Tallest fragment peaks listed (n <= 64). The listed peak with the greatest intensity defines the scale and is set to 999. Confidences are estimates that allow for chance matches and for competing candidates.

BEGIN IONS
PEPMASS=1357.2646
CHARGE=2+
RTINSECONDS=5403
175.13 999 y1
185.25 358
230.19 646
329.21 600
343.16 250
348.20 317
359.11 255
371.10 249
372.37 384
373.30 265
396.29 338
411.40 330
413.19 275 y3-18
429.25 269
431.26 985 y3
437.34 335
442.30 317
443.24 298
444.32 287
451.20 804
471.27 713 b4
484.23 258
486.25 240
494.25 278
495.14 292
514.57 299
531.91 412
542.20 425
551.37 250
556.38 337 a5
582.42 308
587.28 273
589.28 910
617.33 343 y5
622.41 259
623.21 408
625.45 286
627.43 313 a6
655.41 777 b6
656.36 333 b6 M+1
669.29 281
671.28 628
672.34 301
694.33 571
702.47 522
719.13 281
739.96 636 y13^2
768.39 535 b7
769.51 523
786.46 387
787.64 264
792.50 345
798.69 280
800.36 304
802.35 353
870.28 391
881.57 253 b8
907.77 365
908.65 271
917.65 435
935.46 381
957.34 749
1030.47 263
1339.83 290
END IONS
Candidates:
1. LEEVIALLPGAERPTILPLAGEQQR [90%]
PTMs: none
Monoisotopic mass: 2712.5174 Da
Precursor mass error: -1.0 ppm
Precursor neutral mass: 2712.515 Da

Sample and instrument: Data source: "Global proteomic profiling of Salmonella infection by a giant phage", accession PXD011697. The sample was sourced from Salmonella phage SPN3US. Sample details: material: cells; medium: M9CA medium with glucose. Protease used: trypsin. Spectra were acquired on Orbitrap Fusion Lumos. Expect fragment mass errors of up to 0.5 m/z.